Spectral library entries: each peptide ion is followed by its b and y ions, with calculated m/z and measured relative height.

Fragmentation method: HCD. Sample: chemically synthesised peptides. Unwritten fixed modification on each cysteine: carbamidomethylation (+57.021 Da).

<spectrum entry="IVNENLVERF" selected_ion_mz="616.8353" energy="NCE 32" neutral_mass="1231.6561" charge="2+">
<peak_list>
  <p mz="166.086" intensity="20" label="y1"/>
  <p mz="213.160" intensity="260" label="b2"/>
  <p mz="322.187" intensity="130" label="y2"/>
  <p mz="327.203" intensity="100" label="b3"/>
  <p mz="451.230" intensity="180" label="y3"/>
  <p mz="456.245" intensity="30" label="b4"/>
  <p mz="550.298" intensity="300" label="y4"/>
  <p mz="560.293" intensity="20" label="y9(2+)"/>
  <p mz="570.288" intensity="40" label="b5"/>
  <p mz="663.382" intensity="170" label="y5"/>
  <p mz="683.372" intensity="10" label="b6"/>
  <p mz="777.425" intensity="340" label="y6"/>
  <p mz="906.468" intensity="210" label="y7"/>
  <p mz="1020.511" intensity="999" label="y8"/>
  <p mz="1119.579" intensity="170" label="y9"/>
</peak_list>
</spectrum>

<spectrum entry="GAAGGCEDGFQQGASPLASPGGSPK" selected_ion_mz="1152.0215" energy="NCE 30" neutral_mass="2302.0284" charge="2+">
<peak_list>
  <p mz="244.166" intensity="220" label="y2"/>
  <p mz="331.198" intensity="40" label="y3"/>
  <p mz="445.241" intensity="40" label="y5"/>
  <p mz="542.293" intensity="999" label="y6"/>
  <p mz="629.325" intensity="569" label="y7"/>
  <p mz="700.362" intensity="230" label="y8"/>
  <p mz="718.246" intensity="50" label="b8"/>
  <p mz="910.499" intensity="500" label="y10"/>
  <p mz="922.336" intensity="60" label="b10"/>
  <p mz="997.531" intensity="250" label="y11"/>
  <p mz="1068.568" intensity="40" label="y12"/>
  <p mz="1125.590" intensity="350" label="y13"/>
  <p mz="1178.453" intensity="40" label="b12"/>
  <p mz="1253.648" intensity="160" label="y14"/>
  <p mz="1381.707" intensity="100" label="y15"/>
  <p mz="1585.797" intensity="40" label="y17"/>
</peak_list>
</spectrum>

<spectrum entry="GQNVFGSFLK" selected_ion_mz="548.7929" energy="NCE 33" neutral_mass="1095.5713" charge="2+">
<peak_list>
  <p mz="147.113" intensity="130" label="y1"/>
  <p mz="186.087" intensity="659" label="b2"/>
  <p mz="260.197" intensity="140" label="y2"/>
  <p mz="300.130" intensity="330" label="b3"/>
  <p mz="399.199" intensity="70" label="b4"/>
  <p mz="407.265" intensity="120" label="y3"/>
  <p mz="494.297" intensity="100" label="y4"/>
  <p mz="551.319" intensity="490" label="y5"/>
  <p mz="698.387" intensity="999" label="y6"/>
  <p mz="797.456" intensity="230" label="y7"/>
  <p mz="911.499" intensity="500" label="y8"/>
</peak_list>
</spectrum>